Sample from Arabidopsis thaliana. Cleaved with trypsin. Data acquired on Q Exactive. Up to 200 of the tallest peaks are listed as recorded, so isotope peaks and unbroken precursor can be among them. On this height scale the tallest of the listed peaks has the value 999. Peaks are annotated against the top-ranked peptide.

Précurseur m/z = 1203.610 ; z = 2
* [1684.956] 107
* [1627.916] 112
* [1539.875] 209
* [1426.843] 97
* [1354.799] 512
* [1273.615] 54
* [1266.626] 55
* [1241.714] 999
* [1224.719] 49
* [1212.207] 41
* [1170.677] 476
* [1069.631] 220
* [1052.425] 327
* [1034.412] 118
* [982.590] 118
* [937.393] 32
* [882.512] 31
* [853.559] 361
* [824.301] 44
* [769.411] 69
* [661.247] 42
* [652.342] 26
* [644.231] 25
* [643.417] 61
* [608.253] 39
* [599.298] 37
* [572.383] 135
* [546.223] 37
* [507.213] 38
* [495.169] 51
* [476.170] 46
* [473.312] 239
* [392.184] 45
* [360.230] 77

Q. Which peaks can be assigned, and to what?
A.
| m/z | ion |
|---|---|
| 360.230 | y3 +VNK |
| 473.312 | y4 +L |
| 572.383 | y5 +V |
| 643.417 | y6 +A |
| 853.559 | y8 +PL |
| 982.590 | y9 +E |
| 1069.631 | y10 +S |
| 1170.677 | y11 +T |
| 1241.714 | y12 +A |
| 1354.799 | y13 +I |
| 1539.875 | y15 +NA |
| 392.184 | b3 +DIY |
| 507.213 | b4 +D |
| 608.253 | b5 +T |
| 1052.425 | b10 |
| 1034.412 | b10-H2O |

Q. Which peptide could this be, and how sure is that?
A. {"DIYDTDGSNAIATSEPLAVLVNK": "confident, 99%"}

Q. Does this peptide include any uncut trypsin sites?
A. Missed sites: 0.

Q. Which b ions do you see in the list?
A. b3, b4, b5 and b10.